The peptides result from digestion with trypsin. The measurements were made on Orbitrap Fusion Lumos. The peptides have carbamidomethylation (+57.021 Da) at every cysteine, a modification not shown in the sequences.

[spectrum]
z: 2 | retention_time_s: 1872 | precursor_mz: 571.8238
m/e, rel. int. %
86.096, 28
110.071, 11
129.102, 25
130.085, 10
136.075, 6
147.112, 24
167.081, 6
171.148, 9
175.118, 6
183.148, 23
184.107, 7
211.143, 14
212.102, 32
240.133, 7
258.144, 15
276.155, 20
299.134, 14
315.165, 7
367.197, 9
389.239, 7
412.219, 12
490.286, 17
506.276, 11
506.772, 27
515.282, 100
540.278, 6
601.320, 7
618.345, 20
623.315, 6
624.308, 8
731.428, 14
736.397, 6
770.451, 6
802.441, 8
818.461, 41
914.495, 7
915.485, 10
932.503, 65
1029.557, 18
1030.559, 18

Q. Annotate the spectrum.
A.
147.112: y1
276.155: y2
389.239: y3
490.286: y4
618.345: y5
731.428: y6
818.461: y7
932.503: y8
1029.557: y9
515.282: y9(2+)
211.143: b2
412.219: b4
129.102: y1-H2O
130.085: y1-NH3
258.144: y2-H2O
601.320: y5-NH3
914.495: y8-H2O
915.485: y8-NH3
506.276: y9-H2O(2+)
506.772: y9-NH3(2+)
736.397: b7-H2O
183.148: a2
184.107: internal PN-CO
212.102: internal PN
299.134: internal PNS
315.165: internal NSL
540.278: internal PNSLQ
86.096: imm. L/I
1030.559: y9 13C

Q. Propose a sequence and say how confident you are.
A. LPNSLQTIEK 99%

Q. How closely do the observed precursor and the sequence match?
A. -1.1 ppm, based on a calculated m/z of 571.8244.